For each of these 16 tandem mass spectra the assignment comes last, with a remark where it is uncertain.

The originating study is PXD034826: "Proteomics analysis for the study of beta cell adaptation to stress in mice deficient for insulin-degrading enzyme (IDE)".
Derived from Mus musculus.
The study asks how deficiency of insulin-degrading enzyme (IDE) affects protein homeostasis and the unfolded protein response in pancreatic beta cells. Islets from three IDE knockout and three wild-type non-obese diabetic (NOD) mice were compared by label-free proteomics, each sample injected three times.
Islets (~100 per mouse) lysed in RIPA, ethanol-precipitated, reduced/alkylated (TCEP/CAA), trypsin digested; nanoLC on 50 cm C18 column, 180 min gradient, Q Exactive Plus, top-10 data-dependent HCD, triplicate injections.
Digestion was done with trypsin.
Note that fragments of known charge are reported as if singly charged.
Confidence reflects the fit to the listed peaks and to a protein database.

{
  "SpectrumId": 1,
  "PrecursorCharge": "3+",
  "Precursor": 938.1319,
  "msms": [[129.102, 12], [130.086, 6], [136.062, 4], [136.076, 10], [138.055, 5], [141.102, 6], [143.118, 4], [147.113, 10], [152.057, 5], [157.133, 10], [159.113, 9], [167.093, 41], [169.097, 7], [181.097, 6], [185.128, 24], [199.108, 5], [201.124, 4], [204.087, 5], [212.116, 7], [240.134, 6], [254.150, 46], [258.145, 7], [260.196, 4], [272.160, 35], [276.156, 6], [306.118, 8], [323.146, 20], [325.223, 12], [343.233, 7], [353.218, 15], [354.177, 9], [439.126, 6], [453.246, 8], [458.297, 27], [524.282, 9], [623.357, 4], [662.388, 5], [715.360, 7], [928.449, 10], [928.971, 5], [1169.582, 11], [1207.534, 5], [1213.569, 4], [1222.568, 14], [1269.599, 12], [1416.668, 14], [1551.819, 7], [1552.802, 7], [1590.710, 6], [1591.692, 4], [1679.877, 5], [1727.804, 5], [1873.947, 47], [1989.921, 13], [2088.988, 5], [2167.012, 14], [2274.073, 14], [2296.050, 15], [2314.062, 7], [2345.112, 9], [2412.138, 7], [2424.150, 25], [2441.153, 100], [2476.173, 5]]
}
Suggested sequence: LASVPAGGAVAVSAAPGSAAPAAGSAPAAAEEK and a calcium ion in place of two protons (+37.947 Da), position not fixed by the fragments
How sure: possible, 40%
Identified fragments: y1 147.11, y2 276.16, y13 1207.53, y18 1590.71, y23 1989.92, y24 2088.99, y27 2274.07, y28 2345.11, b2 185.13, b3 272.16, y1-H2O 129.10, y1-NH3 130.09, y2-H2O 258.15, y29-H2O 2424.15, b3-H2O 254.15, b4-H2O 353.22, a2 157.13, internal AAP 240.13, internal PAGGA 354.18, internal PAGGAV 453.25

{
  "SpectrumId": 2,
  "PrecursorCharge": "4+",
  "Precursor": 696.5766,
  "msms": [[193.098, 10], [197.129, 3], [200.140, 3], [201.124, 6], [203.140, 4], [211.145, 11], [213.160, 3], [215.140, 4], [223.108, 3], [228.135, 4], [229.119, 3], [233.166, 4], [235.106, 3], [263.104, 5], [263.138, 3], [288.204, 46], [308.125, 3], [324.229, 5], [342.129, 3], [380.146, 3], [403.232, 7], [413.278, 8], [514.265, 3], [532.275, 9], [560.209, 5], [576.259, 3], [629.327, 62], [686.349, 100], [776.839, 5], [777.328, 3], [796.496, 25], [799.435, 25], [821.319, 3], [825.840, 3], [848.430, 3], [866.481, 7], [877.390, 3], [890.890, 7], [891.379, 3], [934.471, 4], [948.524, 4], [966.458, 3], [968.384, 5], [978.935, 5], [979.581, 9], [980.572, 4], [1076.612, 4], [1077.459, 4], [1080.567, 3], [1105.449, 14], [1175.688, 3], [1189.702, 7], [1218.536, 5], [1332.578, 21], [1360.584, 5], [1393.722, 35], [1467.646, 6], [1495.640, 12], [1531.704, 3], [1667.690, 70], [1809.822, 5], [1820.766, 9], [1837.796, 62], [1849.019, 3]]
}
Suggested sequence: [+57.0215]-YSHDFNFHINYGDLGFLGPEDLR
How sure: likely, 75%
Identified fragments: y2 288.20, y3 403.23, y4 532.28, y5 629.33, y6 686.35, y7 799.44, b2 308.13, b4 560.21, b6 821.32, b7 968.38, b8 1105.45, b9 1218.54, b10 1332.58, b11 1495.64, b12++ 776.84, b13 1667.69, b14++ 890.89, b15 1837.80, y4-H2O 514.27, b13-NH3++ 825.84, b15-NH3 1820.77, a1 193.10, a8 1077.46, a11 1467.65, internal IN-CO 200.14, internal DL-CO 201.12, internal IN 228.14, internal DL 229.12, internal DF-CO 235.11, internal DF 263.10, internal PED 342.13

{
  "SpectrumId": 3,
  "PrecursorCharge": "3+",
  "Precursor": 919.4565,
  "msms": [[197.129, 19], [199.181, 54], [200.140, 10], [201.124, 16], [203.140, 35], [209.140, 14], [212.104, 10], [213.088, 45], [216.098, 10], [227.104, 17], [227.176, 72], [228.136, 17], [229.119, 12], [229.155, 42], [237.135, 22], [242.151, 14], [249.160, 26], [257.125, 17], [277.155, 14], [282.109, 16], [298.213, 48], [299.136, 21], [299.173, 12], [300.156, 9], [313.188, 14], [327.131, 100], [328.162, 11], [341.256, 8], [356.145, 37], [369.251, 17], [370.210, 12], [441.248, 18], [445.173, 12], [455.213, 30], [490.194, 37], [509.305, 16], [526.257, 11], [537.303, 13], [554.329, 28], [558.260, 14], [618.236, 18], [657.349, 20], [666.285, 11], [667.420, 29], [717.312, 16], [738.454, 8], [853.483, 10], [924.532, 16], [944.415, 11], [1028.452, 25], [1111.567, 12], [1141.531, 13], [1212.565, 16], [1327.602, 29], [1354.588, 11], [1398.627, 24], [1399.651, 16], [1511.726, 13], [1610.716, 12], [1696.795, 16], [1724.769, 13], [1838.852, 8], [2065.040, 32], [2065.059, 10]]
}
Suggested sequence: LLAAGQLADALSQFHAAVDGDPDNYIA
How sure: probable, 90%
Formula: C122H186N32O41
Bonds covered: 9 of 26
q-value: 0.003
Protein: DnaJ homolog subfamily C member 3 (Dnajc3, Q91YW3)
Position in protein: 47-73
Residues the ladder does not order: G5-Q6, A10-D21, P22-Y25, I26-A27
Identified fragments: y2 203.14, b2 227.18, b3 298.21, b4 369.25, b6 554.33, b7 667.42, b8 738.45, b9 853.48, b21 2065.04, b6-NH3 537.30, a2 199.18, a4 341.26, internal AAV 242.15, internal AGQ 257.13, internal GQL 299.17, internal LAD 300.16, internal QLA 313.19, internal PDN 327.13, internal AAGQ 328.16, internal AGQL 370.21, internal PDNY 490.19

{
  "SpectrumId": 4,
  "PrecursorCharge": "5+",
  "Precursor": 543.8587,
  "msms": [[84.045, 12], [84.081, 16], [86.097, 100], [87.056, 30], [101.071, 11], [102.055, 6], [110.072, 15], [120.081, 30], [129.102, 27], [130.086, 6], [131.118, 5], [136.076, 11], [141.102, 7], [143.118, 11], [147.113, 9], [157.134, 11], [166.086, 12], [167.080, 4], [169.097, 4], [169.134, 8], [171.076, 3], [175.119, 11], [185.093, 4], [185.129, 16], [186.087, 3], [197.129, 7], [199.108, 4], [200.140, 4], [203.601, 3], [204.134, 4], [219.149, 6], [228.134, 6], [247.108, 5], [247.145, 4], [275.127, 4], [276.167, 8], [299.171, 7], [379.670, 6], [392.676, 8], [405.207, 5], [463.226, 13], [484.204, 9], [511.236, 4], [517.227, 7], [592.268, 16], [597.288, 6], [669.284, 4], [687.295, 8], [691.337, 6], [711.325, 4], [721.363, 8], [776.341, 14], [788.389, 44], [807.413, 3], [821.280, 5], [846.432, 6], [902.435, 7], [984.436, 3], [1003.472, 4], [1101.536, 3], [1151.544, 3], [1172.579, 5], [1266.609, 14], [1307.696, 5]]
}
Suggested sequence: unassigned

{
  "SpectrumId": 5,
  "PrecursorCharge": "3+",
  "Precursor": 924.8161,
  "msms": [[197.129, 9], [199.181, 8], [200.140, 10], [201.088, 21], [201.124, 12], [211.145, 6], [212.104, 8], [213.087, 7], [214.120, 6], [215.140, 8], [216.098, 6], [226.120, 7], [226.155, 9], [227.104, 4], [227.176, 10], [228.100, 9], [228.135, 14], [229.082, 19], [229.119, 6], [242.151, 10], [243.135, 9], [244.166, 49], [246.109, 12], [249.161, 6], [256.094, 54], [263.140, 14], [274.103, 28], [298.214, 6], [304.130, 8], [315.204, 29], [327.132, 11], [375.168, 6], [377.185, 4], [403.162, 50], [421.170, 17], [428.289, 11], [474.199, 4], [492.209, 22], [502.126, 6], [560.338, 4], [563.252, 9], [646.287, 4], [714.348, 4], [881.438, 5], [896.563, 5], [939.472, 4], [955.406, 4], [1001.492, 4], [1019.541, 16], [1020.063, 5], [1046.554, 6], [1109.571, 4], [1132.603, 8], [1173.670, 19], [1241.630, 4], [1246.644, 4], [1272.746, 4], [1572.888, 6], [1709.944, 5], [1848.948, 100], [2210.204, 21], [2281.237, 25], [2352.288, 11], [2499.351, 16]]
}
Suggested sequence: [+57.0215]-DTFAATASQLHSNVVNYVQQILAPK
How sure: likely, 70%
Identified fragments: y2 244.17, y3 315.20, y4 428.29, y8 896.56, y10 1173.67, y11 1272.75, y14 1572.89, y15 1709.94, y20 2210.20, y21 2281.24, y22 2352.29, y23 2499.35, b2 274.10, b3 421.17, b4 492.21, b5 563.25, y2-H2O 226.16, y19-NH3++ 1046.55, y21-NH3++ 1132.60, b2-H2O 256.09, b3-H2O 403.16, b4-H2O 474.20, b6-H2O 646.29, a2 246.11, internal IL-CO 199.18, internal VQ-CO 200.14, internal NV 214.12, internal SQ 216.10, internal IL 227.18, internal VQ 228.14, internal QL 242.15, internal YV 263.14, internal ILA 298.21, internal VNY 377.19

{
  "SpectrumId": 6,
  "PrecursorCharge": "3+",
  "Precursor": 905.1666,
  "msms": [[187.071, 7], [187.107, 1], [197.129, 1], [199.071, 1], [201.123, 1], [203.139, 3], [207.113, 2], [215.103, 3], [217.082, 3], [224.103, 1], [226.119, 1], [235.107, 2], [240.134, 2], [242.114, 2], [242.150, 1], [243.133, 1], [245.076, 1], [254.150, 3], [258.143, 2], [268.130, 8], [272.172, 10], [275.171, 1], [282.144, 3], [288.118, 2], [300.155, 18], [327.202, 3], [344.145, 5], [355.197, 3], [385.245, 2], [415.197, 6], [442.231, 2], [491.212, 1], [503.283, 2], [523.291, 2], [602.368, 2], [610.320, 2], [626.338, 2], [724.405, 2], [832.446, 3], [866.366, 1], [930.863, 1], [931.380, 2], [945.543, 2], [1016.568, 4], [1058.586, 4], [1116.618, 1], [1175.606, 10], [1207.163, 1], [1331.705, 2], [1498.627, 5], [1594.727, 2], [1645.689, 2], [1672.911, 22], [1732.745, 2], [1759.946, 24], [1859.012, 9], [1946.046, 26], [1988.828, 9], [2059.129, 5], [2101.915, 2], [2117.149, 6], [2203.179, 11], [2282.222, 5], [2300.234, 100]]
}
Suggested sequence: EGLLPSGLSVSPQPSSIAPLRPQEPR via the M+1 peak
How sure: probable, 90%
Formula: C119H198N34O38
Bonds covered: 12 of 25
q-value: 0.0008
Protein: Pancreas/duodenum homeobox protein 1 (Pdx1, P52946)
Position in protein: 259-284
Residues the ladder does not order: E1-G2, P12-Q13, P14-E24, P25-R26
Identified fragments: y2 272.17, y13++ 724.41, y15 1672.91, y16 1759.95, y17 1859.01, y18 1946.05, y19 2059.13, y20++ 1058.59, y21 2203.18, y22 2300.23, y23++ 1207.16, b2 187.07, b3 300.16, y22-H2O 2282.22, b3-H2O 282.14, internal SV 187.11, internal LS 201.12, internal PSG-H2O 224.10, internal PQ 226.12, internal SGL-H2O 240.13, internal PSG 242.11, internal SGL 258.14, internal LPSG 355.20, internal PSGLS 442.23, internal PQPSSI 610.32

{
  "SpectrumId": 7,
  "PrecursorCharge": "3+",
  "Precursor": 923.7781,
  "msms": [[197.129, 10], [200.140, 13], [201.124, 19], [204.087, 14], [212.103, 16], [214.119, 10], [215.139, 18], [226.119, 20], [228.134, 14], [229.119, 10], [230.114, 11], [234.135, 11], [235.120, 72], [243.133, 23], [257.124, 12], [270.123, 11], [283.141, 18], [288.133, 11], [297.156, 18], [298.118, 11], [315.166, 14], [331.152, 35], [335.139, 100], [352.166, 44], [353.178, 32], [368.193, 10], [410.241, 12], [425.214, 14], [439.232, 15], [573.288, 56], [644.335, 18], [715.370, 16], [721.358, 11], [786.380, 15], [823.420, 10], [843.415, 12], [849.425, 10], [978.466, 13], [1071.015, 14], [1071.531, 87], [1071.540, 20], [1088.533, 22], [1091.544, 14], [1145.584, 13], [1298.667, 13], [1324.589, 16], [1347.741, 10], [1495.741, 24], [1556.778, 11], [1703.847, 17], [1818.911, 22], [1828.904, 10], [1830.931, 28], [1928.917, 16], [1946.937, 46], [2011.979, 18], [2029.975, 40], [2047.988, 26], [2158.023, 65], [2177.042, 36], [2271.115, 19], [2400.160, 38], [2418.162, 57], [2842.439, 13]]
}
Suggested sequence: HPNGTQETILLNHTFNETQIEWF
How sure: probable, 90%
Formula: C125H181N33O39
Bonds covered: 9 of 22
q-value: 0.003
Protein: Aconitate hydratase, mitochondrial (Aco2, Q99KI0)
Position in protein: 744-766
Residues the ladder does not order: H1-P2, N3-I9, L11-T14, N16-E17, I20-E21, W22-F23
Identified fragments: y2 352.17, b2 235.12, b9 978.47, b10 1091.54, b14 1556.78, b15 1703.85, b17 1946.94, b18 2047.99, b19++ 1088.53, b21 2418.16, b3-H2O 331.15, b15-H2O++ 843.42, b17-H2O 1928.92, b18-H2O 2029.98, b19-H2O 2158.02, b20-H2O 2271.12, b21-H2O 2400.16

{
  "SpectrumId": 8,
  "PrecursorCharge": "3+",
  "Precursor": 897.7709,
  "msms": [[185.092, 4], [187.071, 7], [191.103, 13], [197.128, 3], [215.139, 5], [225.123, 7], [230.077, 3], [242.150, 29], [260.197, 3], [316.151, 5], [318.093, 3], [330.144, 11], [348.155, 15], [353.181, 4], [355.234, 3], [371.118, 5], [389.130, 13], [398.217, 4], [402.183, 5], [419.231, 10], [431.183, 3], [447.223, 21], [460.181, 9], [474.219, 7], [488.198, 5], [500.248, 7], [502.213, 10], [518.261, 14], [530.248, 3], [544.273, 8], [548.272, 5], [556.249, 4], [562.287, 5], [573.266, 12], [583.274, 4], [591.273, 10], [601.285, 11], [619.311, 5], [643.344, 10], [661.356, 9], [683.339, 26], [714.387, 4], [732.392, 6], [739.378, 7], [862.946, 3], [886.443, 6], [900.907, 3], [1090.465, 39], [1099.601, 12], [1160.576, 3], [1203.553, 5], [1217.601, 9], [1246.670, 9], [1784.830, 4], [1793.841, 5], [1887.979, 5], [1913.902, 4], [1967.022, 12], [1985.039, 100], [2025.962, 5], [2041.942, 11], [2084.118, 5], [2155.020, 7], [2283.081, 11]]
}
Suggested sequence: EVISSISYMARQLQEQEDHDALK via the M+1 peak
How sure: unlikely, 15%
Alternatives: EVISSISYMARQLQ[+0.9840]EQEDHDALK (unlikely, 10%); EVISSISYMARQLQEQ[+0.9840]EDHDALK (unlikely, 10%); EVISSISYMARQ[+0.9840]LQEQEDHDALK (unlikely, 5%)
A deamidated peptide is hard to tell from a heavier isotope of the unmodified one.
Identified fragments (best match): y2 260.20, b11++ 619.31, b12++ 683.34, y15-H2O 1793.84

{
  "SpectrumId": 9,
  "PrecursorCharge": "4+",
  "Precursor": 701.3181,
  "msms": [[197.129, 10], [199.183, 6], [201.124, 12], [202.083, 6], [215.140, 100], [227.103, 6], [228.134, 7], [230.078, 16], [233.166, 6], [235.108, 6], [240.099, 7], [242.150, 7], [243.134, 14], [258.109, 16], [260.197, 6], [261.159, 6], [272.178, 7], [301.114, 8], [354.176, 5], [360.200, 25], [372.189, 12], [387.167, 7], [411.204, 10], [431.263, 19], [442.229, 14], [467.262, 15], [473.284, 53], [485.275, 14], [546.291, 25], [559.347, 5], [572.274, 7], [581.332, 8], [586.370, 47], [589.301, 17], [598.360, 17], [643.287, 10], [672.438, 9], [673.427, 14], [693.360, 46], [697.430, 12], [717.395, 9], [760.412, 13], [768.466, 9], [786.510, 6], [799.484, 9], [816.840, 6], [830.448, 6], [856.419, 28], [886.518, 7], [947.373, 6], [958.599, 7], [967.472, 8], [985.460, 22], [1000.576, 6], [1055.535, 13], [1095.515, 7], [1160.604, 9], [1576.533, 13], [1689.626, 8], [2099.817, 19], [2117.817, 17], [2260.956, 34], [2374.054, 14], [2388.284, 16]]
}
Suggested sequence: ELWLGDC[+57.0215]DVTNSGC[+57.0215]SSLANVLLANR + a calcium ion in place of two protons (+37.947 Da) (site open)
How sure: possible, 40%
Identified fragments: y3 360.20, y4 473.28, y5 586.37, y7 799.48, y21 2260.96, y22 2374.05, b2 243.13, b19 2117.82, b3-H2O 411.20, b19-H2O 2099.82, a2 215.14

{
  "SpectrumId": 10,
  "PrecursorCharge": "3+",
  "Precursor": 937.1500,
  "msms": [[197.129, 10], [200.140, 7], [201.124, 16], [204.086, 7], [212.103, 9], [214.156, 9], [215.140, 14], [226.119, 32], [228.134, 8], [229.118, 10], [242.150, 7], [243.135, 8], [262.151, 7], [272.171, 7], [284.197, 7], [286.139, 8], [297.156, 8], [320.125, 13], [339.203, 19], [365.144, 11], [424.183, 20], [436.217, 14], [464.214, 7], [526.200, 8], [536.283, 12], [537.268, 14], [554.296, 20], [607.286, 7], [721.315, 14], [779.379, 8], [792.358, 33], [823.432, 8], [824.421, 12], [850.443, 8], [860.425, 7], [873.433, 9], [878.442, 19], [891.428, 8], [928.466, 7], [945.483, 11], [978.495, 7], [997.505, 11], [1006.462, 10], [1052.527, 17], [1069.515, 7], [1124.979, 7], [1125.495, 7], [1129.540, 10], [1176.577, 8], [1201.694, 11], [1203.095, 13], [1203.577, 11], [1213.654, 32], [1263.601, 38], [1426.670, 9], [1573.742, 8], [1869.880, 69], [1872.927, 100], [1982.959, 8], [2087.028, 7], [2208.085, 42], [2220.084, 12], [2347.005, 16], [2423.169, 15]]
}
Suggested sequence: QSPQLPQAFYPVEHPVDVAFGDILAA
How sure: possible, 60%
Identified fragments: b5 554.30, b8 850.44, b9 997.51, b15++ 860.43, b19++ 1052.53, b22 2423.17, b4-NH3 424.18, b5-H2O 536.28, b5-NH3 537.27, b19-NH3 2087.03, b22-H2O++ 1203.10, b22-NH3++ 1203.58

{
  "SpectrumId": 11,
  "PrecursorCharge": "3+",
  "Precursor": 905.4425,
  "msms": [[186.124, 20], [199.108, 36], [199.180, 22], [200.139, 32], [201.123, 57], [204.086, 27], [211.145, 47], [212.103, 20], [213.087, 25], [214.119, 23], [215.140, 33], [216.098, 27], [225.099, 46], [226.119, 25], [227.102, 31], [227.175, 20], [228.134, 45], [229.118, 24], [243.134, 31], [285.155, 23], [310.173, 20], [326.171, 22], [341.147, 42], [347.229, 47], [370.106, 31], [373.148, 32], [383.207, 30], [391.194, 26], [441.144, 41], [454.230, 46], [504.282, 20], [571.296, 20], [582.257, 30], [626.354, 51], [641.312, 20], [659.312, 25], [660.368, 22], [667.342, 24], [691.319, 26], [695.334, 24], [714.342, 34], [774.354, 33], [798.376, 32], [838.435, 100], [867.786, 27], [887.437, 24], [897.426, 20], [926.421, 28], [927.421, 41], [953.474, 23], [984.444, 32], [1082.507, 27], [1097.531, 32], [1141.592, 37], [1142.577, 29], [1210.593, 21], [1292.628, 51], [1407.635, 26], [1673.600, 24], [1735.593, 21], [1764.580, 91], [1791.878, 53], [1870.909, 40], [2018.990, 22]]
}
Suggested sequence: unknown

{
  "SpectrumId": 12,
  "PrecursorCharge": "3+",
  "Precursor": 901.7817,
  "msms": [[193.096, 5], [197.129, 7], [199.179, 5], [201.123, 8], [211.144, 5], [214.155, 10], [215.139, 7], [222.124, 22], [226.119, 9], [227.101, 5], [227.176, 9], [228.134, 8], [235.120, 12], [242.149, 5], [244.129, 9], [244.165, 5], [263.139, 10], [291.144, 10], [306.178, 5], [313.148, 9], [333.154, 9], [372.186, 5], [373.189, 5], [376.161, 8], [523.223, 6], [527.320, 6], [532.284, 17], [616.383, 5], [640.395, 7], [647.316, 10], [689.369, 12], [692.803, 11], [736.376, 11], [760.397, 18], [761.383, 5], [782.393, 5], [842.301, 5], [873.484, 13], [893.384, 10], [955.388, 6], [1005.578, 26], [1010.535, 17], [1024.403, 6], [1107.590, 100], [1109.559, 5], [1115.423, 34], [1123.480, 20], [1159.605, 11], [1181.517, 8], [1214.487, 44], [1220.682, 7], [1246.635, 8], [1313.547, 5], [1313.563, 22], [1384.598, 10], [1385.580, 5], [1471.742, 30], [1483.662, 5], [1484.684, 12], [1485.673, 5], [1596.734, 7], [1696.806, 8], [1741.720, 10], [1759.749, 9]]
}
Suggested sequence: TC[+57.0215]EEH[+57.0215]QLC[+57.0215]VVAVLPHILDTGAAGR
How sure: possible, 50%
Alternatives: TC[+57.0215]EE[+57.0215]HQLC[+57.0215]VVAVLPHILDTGAAGR (unlikely, 10%); TC[+57.0215]E[+57.0215]EHQLC[+57.0215]VVAVLPHILDTGAAGR (unlikely, 10%); [+57.0215]-TC[+57.0215]EEHQLC[+57.0215]VVAVLPHILDTGAAGR (unlikely, 5%)
Localization is not certain.
Identified fragments (best match): y6 532.28, y7 647.32, y8 760.40, y9 873.48, y10 1010.54, y11 1107.59, y12 1220.68, b6 842.30, b7 955.39, b8 1115.42, b9 1214.49, b10 1313.56, b11 1384.60, b11++ 692.80, b12 1483.66, b13 1596.73, y8-NH3++ 372.19, internal IL-CO 199.18, internal LP 211.14, internal QL-CO 214.16, internal IL 227.18, internal PH 235.12, internal QL 242.15, internal LC[+57.0215]V 373.19

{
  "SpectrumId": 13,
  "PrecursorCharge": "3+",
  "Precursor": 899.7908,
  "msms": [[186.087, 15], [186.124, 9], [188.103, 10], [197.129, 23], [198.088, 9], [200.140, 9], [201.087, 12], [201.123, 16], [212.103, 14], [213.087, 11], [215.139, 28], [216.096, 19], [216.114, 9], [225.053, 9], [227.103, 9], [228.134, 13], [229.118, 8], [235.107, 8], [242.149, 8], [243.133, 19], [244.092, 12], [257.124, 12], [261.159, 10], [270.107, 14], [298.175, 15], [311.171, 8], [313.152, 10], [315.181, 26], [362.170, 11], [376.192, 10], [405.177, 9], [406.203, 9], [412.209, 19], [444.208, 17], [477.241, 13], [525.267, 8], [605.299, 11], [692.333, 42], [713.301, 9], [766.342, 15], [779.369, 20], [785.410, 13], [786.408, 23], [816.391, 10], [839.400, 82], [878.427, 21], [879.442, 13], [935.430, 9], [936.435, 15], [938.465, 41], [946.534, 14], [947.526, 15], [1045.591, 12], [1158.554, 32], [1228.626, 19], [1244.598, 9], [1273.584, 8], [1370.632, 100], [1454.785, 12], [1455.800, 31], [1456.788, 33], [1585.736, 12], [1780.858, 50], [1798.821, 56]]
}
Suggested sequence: NTLDVFLLPVTNPDGYVFSQTSNR
How sure: confident, 99%
Formula: C121H185N31O39
Bonds covered: 12 of 23
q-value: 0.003
Protein: Carboxypeptidase A2 (Cpa2, Q504N0)
Position in protein: 209-232
Residues the ladder does not order: N1-T2, L3-D4, V5-V10, T11-N12, G15-Y16, S22-R24
Identified fragments: y3 376.19, y4 477.24, y5 605.30, y6 692.33, y7 839.40, y8 938.47, y10 1158.55, y11 1273.58, y12 1370.63, y14 1585.74, b2 216.10, b4 444.21, b2-H2O 198.09, b3-H2O 311.17, b5-H2O 525.27, b7-H2O 785.41, b7-NH3 786.41, a2 188.10, internal PDG 270.11, internal PVT 298.18, internal TNP 313.15, internal DVF 362.17

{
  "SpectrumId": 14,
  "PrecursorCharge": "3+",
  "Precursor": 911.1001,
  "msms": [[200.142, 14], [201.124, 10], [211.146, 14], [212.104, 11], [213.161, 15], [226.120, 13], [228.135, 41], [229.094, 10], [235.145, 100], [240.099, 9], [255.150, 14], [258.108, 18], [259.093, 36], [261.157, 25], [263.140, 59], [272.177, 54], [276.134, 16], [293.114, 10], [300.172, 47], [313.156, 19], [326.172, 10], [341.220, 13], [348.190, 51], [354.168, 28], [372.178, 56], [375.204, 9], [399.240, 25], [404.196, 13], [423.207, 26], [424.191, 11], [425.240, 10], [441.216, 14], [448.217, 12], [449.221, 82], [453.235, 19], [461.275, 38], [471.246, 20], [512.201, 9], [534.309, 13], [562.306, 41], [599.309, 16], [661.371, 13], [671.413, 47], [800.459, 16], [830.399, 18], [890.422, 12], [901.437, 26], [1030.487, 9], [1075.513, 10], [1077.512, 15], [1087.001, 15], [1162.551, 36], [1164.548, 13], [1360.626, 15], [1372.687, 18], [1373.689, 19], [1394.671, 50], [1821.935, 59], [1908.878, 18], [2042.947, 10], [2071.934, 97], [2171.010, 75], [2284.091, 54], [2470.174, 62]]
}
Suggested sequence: none found

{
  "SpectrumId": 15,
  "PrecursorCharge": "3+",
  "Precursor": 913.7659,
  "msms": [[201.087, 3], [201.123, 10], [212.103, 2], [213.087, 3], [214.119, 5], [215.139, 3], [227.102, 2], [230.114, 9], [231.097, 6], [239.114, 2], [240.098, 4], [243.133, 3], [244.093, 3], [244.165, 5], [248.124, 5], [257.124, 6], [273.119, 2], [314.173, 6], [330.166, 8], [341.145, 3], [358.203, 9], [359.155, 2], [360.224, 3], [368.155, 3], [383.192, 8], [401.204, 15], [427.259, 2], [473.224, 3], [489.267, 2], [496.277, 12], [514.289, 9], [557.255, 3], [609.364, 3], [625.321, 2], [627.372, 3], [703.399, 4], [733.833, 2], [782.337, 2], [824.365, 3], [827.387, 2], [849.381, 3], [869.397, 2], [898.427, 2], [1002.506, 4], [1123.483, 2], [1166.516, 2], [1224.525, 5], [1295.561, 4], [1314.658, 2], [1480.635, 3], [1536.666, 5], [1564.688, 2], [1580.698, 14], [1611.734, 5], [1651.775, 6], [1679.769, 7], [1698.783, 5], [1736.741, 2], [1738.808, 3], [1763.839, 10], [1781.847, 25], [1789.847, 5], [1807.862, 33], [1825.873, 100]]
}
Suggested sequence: SIEALLEAGQAQDTQASHAEANQQQT
How sure: probable, 90%
Formula: C111H179N35O46
Bonds covered: 7 of 25
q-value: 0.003
Residues the ladder does not order: S1-I2, E7-A16, S17-Q24, Q25-T26
Identified fragments: y2 248.12, y10++ 557.26, b2 201.12, b3 330.17, b4 401.20, b5 514.29, b6 627.37, y2-H2O 230.11, y2-NH3 231.10, y3-NH3 359.16, y11-H2O 1166.52, y12-NH3 1295.56, b4-H2O 383.19, b5-H2O 496.28, b6-H2O 609.36, internal AGQ 257.12, internal IEA 314.17, internal IEAL 427.26

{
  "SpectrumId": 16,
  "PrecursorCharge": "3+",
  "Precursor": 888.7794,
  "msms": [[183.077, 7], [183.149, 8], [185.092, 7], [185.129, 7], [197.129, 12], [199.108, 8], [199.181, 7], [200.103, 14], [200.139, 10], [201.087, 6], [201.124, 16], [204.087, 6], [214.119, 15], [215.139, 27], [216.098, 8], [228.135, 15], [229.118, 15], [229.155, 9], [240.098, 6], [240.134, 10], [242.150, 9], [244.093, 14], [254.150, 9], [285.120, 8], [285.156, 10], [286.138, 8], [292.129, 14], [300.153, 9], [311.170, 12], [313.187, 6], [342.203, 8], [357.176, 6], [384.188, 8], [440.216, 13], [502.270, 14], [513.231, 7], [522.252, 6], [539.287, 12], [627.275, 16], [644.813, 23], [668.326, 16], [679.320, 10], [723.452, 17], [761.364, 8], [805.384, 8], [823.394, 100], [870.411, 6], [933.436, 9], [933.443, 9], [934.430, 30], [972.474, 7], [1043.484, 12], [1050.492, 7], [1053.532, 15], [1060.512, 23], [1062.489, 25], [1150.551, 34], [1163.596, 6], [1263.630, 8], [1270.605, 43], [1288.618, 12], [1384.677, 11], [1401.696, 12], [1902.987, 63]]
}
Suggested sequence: QKEVNENFAIDLIAQQPVNEVEH
How sure: probable, 90%
Formula: C116H182N32O40
Bonds covered: 9 of 22
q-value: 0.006
Protein: NADH dehydrogenase [ubiquinone] iron-sulfur protein 6, mitochondrial (Ndufs6, P52503)
Position in protein: 52-74
Residues the ladder does not order: Q1-A9, I10-D11, A14-Q16, P17-V18, E22-H23
Identified fragments: y2 285.12, y3 384.19, y4 513.23, y5 627.28, y7 823.39, y10 1150.55, y11 1263.63, b9 1060.51, b11 1288.62, b11++ 644.81, b12 1401.70, y7-H2O 805.38, y8-H2O 933.44, y8-NH3 934.43, y9-NH3 1062.49, b2-NH3 240.13, b3-NH3++ 185.09, b9-NH3 1043.48, b11-H2O 1270.61, b12-NH3 1384.68, internal AI 185.13, internal PV 197.13, internal AQ 200.10, internal EV-CO 201.12, internal VN 214.12, internal NE-CO 216.10, internal EV 229.12, internal NE 244.09, internal PVN 311.17, internal IAQ 313.19, internal IDL 342.20, internal PVNE 440.22, internal PVNEV 539.29, internal PVNEVE 668.33